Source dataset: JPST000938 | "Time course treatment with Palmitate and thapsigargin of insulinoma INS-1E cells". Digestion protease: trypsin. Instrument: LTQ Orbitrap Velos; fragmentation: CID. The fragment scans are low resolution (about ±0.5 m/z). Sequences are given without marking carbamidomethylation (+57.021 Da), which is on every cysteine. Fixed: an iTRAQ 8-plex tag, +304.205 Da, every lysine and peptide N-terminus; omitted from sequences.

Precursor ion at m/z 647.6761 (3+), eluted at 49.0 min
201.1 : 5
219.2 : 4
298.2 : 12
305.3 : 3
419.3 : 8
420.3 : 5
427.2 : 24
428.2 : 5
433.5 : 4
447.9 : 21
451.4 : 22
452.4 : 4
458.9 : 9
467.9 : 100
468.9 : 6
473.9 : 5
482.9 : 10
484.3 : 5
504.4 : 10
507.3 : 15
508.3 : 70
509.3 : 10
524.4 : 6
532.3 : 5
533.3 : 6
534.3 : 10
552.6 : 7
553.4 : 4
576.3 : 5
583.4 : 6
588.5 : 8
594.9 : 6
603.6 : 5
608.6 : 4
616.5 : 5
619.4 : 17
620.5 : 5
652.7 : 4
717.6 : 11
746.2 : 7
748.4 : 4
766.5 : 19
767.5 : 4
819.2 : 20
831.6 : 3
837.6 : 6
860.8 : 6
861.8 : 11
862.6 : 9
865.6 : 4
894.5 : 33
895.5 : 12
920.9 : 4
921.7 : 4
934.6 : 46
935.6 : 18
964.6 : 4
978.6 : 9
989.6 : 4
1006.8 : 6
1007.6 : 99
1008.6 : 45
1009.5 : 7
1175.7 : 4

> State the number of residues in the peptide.
Length: 12 residues.

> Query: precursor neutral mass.
In daltons, 1940.006, from (m/z − 1.00728) × 3.

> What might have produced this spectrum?
W[Oxidation]GSNELPAEEGK
P(correct): 85%

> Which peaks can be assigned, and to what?
467.9 -> y(6)²⁺ | 1007.6 -> b(6) | 508.3 -> y(2) | 934.6 -> y(6) | 1008.6 -> b(6)+i | 894.5 -> b(5) | 451.4 -> y(1) | 447.9 -> b(5)²⁺ | 766.5 -> y(4) | 935.6 -> y(6)+i | 619.4 -> y(3)-H2O | 507.3 -> b(1) | 895.5 -> b(5)+i | 717.6 -> b(10)²⁺ | 504.4 -> b(6)²⁺ | 509.3 -> y(2)+i | 458.9 -> y(6)-H2O²⁺ | 419.3 -> y(5)²⁺ | 588.5 -> b(8)²⁺ | 837.6 -> y(5) | 524.4 -> y(7)²⁺ | 767.5 -> y(4)+i | 452.4 -> y(1)+i | 1175.7 -> b(8) | 989.6 -> b(6)-H2O

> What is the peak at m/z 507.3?
You are looking at b(1) at m/z 507.3, which corresponds to the first residue (W), charge 1+.

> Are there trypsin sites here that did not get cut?
Zero.